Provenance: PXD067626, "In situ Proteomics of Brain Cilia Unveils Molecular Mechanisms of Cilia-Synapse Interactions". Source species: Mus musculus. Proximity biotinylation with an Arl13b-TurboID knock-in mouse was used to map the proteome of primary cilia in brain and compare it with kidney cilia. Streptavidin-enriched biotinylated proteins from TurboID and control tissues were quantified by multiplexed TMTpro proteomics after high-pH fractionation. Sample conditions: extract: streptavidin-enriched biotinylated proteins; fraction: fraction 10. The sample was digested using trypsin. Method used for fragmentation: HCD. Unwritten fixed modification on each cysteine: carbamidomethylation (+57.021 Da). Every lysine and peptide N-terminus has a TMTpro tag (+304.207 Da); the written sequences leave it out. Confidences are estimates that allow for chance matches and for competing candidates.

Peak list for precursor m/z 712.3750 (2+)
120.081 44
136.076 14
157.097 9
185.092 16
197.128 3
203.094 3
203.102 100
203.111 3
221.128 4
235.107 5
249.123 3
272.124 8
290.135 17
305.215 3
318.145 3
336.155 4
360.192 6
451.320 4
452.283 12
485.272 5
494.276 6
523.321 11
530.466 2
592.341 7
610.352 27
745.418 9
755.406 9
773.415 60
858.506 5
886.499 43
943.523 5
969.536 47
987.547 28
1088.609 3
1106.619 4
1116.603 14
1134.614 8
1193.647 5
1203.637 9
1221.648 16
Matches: {"FASYLTFSPS": "high"}
Modifications: only the fixed ones
Formula: C62[13C]7H99N11[15N]2O19
Calculated monoisotopic mass: 1422.7356 Da
Error: -0.1 ppm
Intensity explained: 92%
Bond coverage: 8 of 9
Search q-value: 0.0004
From protein: Delta-1-pyrroline-5-carboxylate synthase (Aldh18a1, Q9Z110)
Position in protein: 650-659
Organism: Mus musculus
Peptide ends: one end was not made by the enzyme
Ion assignments:
y(2): 203.102
b(4): 773.415
b(6)-H2O: 969.536
imm(F): 120.081
b(5): 886.499
b(6): 987.547
b(3): 610.352
y(3): 290.135
b(8): 1221.648
y(2)-H2O: 185.092
imm(Y): 136.076
b(7)-H2O: 1116.603
b(1): 452.283
b(2): 523.321
a(4): 745.418
b(4)-H2O: 755.406
b(8)-H2O: 1203.637
y(3)-H2O: 272.124
b(7): 1134.614
b(3)-H2O: 592.341
int. FS: 235.107
a(5): 858.506
a(8): 1193.647
int. TF-CO: 221.128
a(7): 1106.619
int. TFS: 336.155
whole tag: 305.215
int. TFS-H2O: 318.145
int. TF: 249.123